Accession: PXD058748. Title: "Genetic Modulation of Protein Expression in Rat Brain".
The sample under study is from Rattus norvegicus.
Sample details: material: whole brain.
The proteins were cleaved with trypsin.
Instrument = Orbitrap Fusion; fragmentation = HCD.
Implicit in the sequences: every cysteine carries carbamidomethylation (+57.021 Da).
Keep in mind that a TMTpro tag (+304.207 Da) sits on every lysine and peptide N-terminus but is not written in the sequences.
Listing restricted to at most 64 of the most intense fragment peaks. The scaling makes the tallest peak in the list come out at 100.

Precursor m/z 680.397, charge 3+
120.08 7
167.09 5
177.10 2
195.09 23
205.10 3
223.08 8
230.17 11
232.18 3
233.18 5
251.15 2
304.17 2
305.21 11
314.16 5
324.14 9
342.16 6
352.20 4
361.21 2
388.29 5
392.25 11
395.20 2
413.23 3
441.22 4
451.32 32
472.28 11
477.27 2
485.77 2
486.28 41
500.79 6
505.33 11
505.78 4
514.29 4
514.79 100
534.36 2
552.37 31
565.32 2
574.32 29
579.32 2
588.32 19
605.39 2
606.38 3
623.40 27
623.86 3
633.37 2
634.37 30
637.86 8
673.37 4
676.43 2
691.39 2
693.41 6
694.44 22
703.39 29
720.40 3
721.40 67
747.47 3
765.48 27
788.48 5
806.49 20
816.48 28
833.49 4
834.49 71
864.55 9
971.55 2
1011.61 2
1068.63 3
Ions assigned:
451.32 y1
552.37 y2
623.40 y3
694.44 y4
765.48 y5
864.55 y6
1011.61 y7
1068.63 y8
392.25 b1
505.33 b2
634.37 b3
721.40 b4
834.49 b5
971.55 b6
486.28 b6(2+)
514.79 b7(2+)
588.32 b8(2+)
637.86 b9(2+)
673.37 b10(2+)
534.36 y2-H2O
605.39 y3-H2O
676.43 y4-H2O
747.47 y5-H2O
703.39 b4-H2O
816.48 b5-H2O
477.27 b6-H2O(2+)
505.78 b7-H2O(2+)
579.32 b8-H2O(2+)
606.38 a3
693.41 a4
806.49 a5
167.09 int(HG-CO)
177.10 int(GF-CO)
195.09 int(HG)
205.10 int(GF)
251.15 int(LH)
304.17 int(GFV)
342.16 int(HGF)
395.20 int(SLHG)
441.22 int(HGFV)
120.08 imm(F)
305.21 tag ion
Peptide call: SLESLHGFVAAATK
Assignment confidence: very strong, 99%
Other candidates: none close
Mods: only the fixed ones
Molecular formula: C80[13C]14H153N19[15N]4O26
Monoisotopic mass: 2038.1708 Da
Intensity explained: 85%
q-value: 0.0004
Source protein: Plectin (Plec, P30427)
Residues: 754-767
Protein's organism: Rattus norvegicus
Measured neutral mass: 2038.169 Da